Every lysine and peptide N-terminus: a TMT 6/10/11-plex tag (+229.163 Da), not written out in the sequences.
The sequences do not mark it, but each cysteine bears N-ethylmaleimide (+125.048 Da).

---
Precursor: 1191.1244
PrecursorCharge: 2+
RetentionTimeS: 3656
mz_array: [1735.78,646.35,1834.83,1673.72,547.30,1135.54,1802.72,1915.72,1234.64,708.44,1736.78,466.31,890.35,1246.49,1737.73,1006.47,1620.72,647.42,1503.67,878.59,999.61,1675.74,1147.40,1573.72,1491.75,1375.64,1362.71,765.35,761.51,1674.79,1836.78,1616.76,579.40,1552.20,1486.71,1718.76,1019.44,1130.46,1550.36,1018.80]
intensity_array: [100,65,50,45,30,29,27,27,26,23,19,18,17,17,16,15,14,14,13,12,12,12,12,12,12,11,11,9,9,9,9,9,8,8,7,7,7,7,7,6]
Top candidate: HVLEGLQEVQEEDVPFQR [99%]
Chemical formula: C102[13C]4H166N27[15N]O34 | Mass error: +4.9 ppm | Intensity explained: 88% | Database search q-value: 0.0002
Fragment annotation: 1735.78 [b(13)] | 646.35 [y(5)] | 1834.83 [b(14)] | 1673.72 [y(14)] | 547.30 [y(4)] | 1135.54 [b(8)] | 1802.72 [y(15)] | 1915.72 [y(16)] | 1234.64 [b(9)] | 708.44 [b(4)] | 1736.78 [b(13) iso1] | 466.31 [b(2)] | 890.35 [y(7)] | 1246.49 [y(10)] | 1006.47 [b(7)] | 1620.72 [b(12)] | 647.42 [y(5) iso1] | 1503.67 [y(12)] | 878.59 [b(6)] | 1147.40 [y(9)] | 1491.75 [b(11)] | 1375.64 [y(11)] | 1362.71 [b(10)] | 765.35 [b(5)] | 1674.79 [y(14) iso1] | 1616.76 [y(13)] | 579.40 [b(3)] | 1486.71 [y(12)-NH3] | 1718.76 [b(13)-NH3] | 1019.44 [y(8)] | 1130.46 [y(9)-NH3]

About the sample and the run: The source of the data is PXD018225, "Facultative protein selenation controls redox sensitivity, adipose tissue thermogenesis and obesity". Species sampled: Mus musculus. The enzyme used for digestion was trypsin. Fragmentation by CID; spectra measured on LTQ Orbitrap Velos. Low-resolution MS/MS; allow 0.5 m/z on fragment masses.